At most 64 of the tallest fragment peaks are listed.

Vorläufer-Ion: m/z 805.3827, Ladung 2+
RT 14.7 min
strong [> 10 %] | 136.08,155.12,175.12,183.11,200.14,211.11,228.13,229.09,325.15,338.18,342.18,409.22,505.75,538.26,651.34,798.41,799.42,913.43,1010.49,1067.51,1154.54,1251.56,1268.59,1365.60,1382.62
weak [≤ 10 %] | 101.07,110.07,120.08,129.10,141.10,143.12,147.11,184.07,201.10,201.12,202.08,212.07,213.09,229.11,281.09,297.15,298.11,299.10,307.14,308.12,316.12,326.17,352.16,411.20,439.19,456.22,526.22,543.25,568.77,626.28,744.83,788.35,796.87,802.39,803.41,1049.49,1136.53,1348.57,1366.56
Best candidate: NLNNSGPDFIEAYR, firm, 99%
Elemental formula: C70H104N20O24
Intensity explained: 85%
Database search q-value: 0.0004
Protein: Myosin IB heavy chain (myoB, P34092)
Protein positions: 54-67
Taxon: Dictyostelium discoideum
Observed mass: 1608.751 Da
Stretches of unproven order: N1-L2
Explained peaks:
120.08: imm(F)
136.08: imm(Y)
175.12: y1
184.07: int. NS-H2O
200.14: a2
201.10: int. NN-CO
202.08: int. NS
211.11: b2-NH3
213.09: int. PD
228.13: b2
229.09: int. NN
316.12: int. NNS
325.15: b3-NH3
338.18: y2
342.18: b3
409.22: y3
439.19: b4-NH3
456.22: b4
505.75: y8++
526.22: b5-NH3
538.26: y4
543.25: b5
568.77: y10-H2O++
626.28: y11-NH3++
651.34: y5
796.87: prec-NH3++
798.41: y6
913.43: y7
1010.49: y8
1067.51: y9
1136.53: y10-H2O
1154.54: y10
1251.56: y11-NH3
1268.59: y11
1365.60: y12-NH3
1382.62: y12

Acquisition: The study's record names Dictyostelium discoideum and Salmonella enterica subsp. enterica serovar Typhimurium str. 14028S. The sample: fraction: gel slice 3. Digestion enzyme: trypsin. Note that the data were acquired on Q Exactive with HCD fragmentation.